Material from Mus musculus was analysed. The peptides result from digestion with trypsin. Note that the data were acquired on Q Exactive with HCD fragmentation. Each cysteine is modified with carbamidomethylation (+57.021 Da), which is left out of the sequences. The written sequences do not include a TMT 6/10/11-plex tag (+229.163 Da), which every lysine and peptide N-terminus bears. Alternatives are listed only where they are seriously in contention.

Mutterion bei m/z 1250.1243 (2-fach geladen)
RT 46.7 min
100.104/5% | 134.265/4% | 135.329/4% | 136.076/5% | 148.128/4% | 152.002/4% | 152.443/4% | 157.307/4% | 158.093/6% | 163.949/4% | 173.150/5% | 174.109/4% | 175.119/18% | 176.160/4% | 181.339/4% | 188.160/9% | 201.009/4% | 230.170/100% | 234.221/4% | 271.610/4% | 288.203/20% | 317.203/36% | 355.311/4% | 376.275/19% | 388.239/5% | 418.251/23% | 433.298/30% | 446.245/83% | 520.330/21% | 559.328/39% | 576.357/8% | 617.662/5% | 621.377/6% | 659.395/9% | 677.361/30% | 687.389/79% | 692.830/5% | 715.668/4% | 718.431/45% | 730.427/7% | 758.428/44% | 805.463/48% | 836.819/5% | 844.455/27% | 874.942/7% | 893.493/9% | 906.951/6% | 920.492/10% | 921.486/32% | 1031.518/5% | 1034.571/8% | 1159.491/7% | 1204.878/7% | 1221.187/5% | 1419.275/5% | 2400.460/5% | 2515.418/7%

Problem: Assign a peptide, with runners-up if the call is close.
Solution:
* SELQAYIEQCQDSPTSGK - 99%

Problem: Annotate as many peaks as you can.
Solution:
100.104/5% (?) | 134.265/4% (?) | 135.329/4% (?) | 136.076/5% (Imm-Y) | 148.128/4% (?) | 152.002/4% (?) | 152.443/4% (?) | 157.307/4% (?) | 158.093/6% (?) | 163.949/4% (?) | 173.150/5% (?) | 174.109/4% (?) | 175.119/18% (?) | 176.160/4% (?) | 181.339/4% (?) | 188.160/9% (?) | 201.009/4% (?) | 230.170/100% (tag ion) | 234.221/4% (?) | 271.610/4% (?) | 288.203/20% (?) | 317.203/36% (b1) | 355.311/4% (?) | 376.275/19% (y1) | 388.239/5% (?) | 418.251/23% (a2) | 433.298/30% (y2) | 446.245/83% (b2) | 520.330/21% (y3) | 559.328/39% (b3) | 576.357/8% (?) | 617.662/5% (?) | 621.377/6% (y4) | 659.395/9% (a4) | 677.361/30% (?) | 687.389/79% (b4) | 692.830/5% (?) | 715.668/4% (?) | 718.431/45% (y5) | 730.427/7% (a5) | 758.428/44% (b5) | 805.463/48% (y6) | 836.819/5% (?) | 844.455/27% (?) | 874.942/7% (?) | 893.493/9% (a6) | 906.951/6% (?) | 920.492/10% (y7) | 921.486/32% (b6) | 1031.518/5% (y8-NH3) | 1034.571/8% (b7) | 1159.491/7% (?) | 1204.878/7% (?) | 1221.187/5% (?) | 1419.275/5% (?) | 2400.460/5% (?) | 2515.418/7% (?)

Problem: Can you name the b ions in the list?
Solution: b1, b2, b3, b4, b5, b6 and b7.

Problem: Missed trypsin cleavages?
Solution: None were missed.

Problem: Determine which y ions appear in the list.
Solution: y1, y2, y3, y4, y5, y6 and y7.